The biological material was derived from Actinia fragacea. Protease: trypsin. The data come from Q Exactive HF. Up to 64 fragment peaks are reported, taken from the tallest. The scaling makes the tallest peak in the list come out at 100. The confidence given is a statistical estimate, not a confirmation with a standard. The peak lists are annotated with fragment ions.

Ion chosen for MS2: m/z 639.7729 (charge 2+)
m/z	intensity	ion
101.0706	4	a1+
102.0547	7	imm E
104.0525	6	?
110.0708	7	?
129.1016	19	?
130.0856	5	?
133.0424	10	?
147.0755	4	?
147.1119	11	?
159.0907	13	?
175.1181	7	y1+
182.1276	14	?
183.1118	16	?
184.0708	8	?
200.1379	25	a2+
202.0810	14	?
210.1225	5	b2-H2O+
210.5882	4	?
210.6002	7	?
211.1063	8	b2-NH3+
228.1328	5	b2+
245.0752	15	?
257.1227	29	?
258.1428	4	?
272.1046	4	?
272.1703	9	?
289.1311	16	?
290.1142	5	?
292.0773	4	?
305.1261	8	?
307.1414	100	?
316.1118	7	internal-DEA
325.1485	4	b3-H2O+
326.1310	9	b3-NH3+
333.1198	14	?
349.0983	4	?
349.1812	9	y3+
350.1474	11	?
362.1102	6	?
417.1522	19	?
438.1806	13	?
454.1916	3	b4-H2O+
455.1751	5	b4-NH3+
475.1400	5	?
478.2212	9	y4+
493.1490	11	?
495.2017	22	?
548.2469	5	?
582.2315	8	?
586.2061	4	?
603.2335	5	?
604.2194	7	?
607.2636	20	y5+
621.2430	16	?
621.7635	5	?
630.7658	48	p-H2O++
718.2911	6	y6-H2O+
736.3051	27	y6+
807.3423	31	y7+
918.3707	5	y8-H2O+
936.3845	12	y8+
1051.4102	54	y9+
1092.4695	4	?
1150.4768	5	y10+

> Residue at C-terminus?
R, arginine.

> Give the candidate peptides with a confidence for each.
QVDEAEEESSR, 0.99

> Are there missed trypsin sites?
None present.

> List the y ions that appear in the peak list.
y1, y3, y4, y5, y6, y7, y8, y9 and y10.